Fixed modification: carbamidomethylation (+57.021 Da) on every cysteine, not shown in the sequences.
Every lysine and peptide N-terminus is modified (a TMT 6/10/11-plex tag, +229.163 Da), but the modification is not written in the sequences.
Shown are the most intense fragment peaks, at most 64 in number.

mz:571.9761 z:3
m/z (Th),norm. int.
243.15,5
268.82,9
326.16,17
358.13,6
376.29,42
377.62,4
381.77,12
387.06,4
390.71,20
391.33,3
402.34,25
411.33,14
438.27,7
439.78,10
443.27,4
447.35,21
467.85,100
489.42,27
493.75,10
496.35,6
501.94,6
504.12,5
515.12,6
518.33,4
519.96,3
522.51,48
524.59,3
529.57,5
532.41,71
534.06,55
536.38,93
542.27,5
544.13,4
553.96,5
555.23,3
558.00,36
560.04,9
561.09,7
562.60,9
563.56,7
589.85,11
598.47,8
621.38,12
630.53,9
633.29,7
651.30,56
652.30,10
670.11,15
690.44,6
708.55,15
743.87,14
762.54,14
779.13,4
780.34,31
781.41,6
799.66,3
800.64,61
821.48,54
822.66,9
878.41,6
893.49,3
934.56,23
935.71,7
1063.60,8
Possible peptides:
  EYVSLLEDCK (confident)
Modifications: only the fixed ones; From protein: Monothiol glutaredoxin-3 (GRX3, Q03835); Residues: 100-109; Protein's organism: Saccharomyces cerevisiae
What each peak is:
m/z 467.85: b6^2+
m/z 536.38: y2
m/z 532.41: b7^2+
m/z 651.30: y3
m/z 821.48: b5
m/z 522.51: b2
m/z 376.29: y1
m/z 780.34: y4
m/z 402.34: b5-18^2+
m/z 934.56: b6
m/z 447.35: y5^2+
m/z 390.71: y4^2+
m/z 326.16: y3^2+
m/z 708.55: b4
m/z 670.11: b9^2+ or y9-17^2+
m/z 411.33: b5^2+
m/z 621.38: b3
m/z 589.85: b8^2+
m/z 652.30: y3 M+1
m/z 268.82: y2^2+
m/z 822.66: b5 M+1
m/z 1063.60: b7
m/z 633.29: y3-18
m/z 935.71: b6 M+1
m/z 690.44: b4-18
m/z 781.41: y4 M+1
m/z 518.33: y2-18
m/z 893.49: y5

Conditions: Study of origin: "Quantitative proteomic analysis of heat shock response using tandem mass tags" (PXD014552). Taxonomy: Saccharomyces cerevisiae. Sample conditions: run type: fraction series; method: TMT 2-plex, multinotch SPS-MS3, Orbitrap Fusion; fraction: super-fraction 12. Expect fragment mass errors of up to 0.5 m/z.